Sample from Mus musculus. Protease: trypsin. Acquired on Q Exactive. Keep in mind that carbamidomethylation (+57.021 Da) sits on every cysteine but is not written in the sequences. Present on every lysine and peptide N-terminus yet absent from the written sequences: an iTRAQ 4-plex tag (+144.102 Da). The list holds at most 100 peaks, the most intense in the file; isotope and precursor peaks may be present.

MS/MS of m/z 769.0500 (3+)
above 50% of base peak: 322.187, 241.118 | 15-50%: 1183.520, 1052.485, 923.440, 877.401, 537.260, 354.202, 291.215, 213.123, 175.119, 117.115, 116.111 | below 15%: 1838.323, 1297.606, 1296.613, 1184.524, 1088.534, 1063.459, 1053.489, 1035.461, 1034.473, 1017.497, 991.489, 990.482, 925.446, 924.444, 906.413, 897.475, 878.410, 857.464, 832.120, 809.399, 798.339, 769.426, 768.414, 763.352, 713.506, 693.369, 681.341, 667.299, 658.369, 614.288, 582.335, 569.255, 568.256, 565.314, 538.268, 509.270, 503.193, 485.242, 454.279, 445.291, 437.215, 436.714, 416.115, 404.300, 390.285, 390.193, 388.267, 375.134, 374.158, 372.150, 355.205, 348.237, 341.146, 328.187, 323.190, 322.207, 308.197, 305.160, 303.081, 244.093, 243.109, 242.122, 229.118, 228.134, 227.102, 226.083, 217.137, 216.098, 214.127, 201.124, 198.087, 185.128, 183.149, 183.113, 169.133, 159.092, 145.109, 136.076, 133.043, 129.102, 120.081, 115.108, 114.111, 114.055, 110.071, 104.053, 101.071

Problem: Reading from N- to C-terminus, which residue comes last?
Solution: Lysine, i.e. K.

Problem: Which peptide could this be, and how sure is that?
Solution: NMFPENLVQACFQQYK [almost certain]

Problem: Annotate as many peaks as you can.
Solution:
m/z 101.071: Imm-Q
m/z 104.053: Imm-M
m/z 114.111: reporter ion
m/z 115.108: reporter ion
m/z 116.111: reporter ion
m/z 117.115: reporter ion
m/z 120.081: Imm-F
m/z 133.043: Imm-C(cam)
m/z 136.076: Imm-Y
m/z 145.109: cleaved tag
m/z 291.215: y1
m/z 390.193: b2
m/z 454.279: y2
m/z 509.270: a3
m/z 537.260: b3
m/z 538.268: b3 isotope
m/z 565.314: y3-NH3
m/z 582.335: y3
m/z 693.369: y4-NH3
m/z 763.352: b5
m/z 857.464: y5
m/z 877.401: b6
m/z 878.410: b6 isotope
m/z 990.482: b7
m/z 991.489: b7 isotope
m/z 1017.497: y6
m/z 1088.534: y7

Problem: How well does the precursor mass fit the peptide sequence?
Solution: Computed m/z 769.0498, giving +0.3 ppm error.

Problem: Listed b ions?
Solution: b2, b3, b5, b6 and b7.